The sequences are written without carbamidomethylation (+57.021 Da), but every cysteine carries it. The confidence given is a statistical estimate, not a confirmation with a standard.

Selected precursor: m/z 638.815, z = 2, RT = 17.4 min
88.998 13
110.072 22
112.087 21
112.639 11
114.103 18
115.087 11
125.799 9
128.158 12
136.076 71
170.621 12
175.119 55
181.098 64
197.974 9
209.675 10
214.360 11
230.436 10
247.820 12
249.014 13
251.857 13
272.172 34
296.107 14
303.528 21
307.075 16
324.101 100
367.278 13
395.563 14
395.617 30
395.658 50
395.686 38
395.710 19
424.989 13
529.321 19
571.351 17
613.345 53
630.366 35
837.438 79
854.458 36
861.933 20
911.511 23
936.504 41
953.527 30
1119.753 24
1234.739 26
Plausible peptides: {"YCVSHTTRPR": 0.99}
Modified residues: only the fixed ones
Elemental formula: C53H85N19O16S
Theoretical neutral mass: 1275.6142 Da
Matched intensity: 52%
Bonds covered: 6 of 9
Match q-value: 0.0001
Species: Schistosoma mansoni
Neutral mass: 1275.615 Da
What each peak is: 110.072 (immonium H) | 112.087 (immonium R-NH3) | 136.076 (immonium Y) | 175.119 (y1) | 272.172 (y2) | 296.107 (a2) | 324.101 (b2) | 529.321 (y4) | 613.345 (y5-NH3) | 630.366 (y5) | 837.438 (y7-NH3) | 854.458 (y7) | 936.504 (y8-NH3) | 953.527 (y8)

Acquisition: Organism: Schistosoma mansoni. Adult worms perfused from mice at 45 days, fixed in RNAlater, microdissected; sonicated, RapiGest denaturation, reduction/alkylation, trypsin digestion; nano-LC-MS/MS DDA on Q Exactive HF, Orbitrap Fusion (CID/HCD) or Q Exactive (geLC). The protease here was trypsin.